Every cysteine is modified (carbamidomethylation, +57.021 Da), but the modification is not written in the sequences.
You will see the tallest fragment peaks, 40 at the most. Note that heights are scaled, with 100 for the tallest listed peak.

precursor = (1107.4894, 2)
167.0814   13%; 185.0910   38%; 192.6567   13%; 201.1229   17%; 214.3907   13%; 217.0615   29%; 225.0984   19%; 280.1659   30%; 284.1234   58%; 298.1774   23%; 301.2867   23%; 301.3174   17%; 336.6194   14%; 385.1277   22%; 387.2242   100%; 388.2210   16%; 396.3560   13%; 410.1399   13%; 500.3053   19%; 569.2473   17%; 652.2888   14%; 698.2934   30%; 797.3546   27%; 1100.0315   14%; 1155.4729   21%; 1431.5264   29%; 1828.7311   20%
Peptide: SHCIAEVENDEM[+15.9949]PADLPSLA [strong, 90%]
Mods: oxidation on M12
Error: +1.2 ppm
Bond coverage: 9 of 19
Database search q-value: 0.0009
From protein: Albumin (ALB, P02768)
Location: 311-330
Neutral mass: 2212.964 Da
Peptide ends: one end was not made by the enzyme
Residues the ladder does not order: S1-H2, I4-A5, E8-D10, E11-M12, P13-D15, P17-A20
Identified fragments: 387.2242 = y4, 500.3053 = y5, 225.0984 = b2, 385.1277 = b3, 569.2473 = b5, 698.2934 = b6, 797.3546 = b7, 1155.4729 = b10, 1431.5264 = b12, 167.0814 = PS-H2O internal, 185.0910 = PS internal, 201.1229 = SL internal, 280.1659 = LPS-H2O internal, 284.1234 = PAD internal, 298.1774 = LPS internal

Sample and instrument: The sample was sourced from Homo sapiens. Peptides were generated by digestion with trypsin. Frag. method: HCD.